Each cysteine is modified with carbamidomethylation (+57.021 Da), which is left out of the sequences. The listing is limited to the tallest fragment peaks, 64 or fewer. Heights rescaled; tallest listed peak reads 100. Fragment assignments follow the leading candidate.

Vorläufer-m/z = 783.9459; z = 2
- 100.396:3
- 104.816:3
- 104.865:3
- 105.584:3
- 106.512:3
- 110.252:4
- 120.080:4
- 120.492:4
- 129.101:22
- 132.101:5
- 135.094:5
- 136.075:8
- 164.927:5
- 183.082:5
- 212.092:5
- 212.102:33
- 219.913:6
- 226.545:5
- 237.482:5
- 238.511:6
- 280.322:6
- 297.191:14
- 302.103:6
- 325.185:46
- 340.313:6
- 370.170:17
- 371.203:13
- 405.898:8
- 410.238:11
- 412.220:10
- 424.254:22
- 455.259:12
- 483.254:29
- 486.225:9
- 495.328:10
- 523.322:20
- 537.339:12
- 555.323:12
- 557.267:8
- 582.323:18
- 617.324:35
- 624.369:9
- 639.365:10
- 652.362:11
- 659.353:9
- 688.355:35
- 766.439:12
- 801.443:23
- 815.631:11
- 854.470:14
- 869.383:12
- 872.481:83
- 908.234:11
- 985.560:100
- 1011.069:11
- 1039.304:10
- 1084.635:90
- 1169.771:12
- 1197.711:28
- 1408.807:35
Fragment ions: y(1) (132.10); PN internal (212.10); PNI internal (325.19); b(4) (370.17); AGNK internal (371.20); SPNI internal (412.22); PNIV internal (424.25); a(5) (455.26); b(5) (483.25); PNIVI internal (537.34); b(6) (582.32); y(6) (617.32); b(14)-NH3^2+ (652.36); y(7) (688.36); b(8) (766.44); y(8) (801.44); y(9)-H2O (854.47); y(9) (872.48); y(10) (985.56); y(11) (1084.64); y(12) (1197.71); y(14) (1408.81)
Peptide matches:
  ASPNIVIALAGNKADL: 0.99
Molecular formula: C69H119N19O22
Calculated mass: 1565.8777 Da
Precursor mass error: -0.3 ppm
Source protein: Ras-related protein Rab-5C (RAB5C, P51148)
Location: 123-138
Observed mass: 1565.877 Da
Order not fixed by the main ion series: A1-S2, P3-N4, G11-D15

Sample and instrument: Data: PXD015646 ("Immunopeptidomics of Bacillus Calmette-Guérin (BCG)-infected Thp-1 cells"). Experimental condition: organism: Homo sapiens infected with Mycobacterium bovis BCG; strain: THP-1; material: macrophage-like cells (PMA-differentiated); treatment: infection with BCG-GFP; extract: HLA class I-bound peptides (W6/32 immunoprecipitation); fraction: pooled odd HPLC fractions. These are peptides measured without any protease digest. Instrument = Orbitrap Fusion Lumos.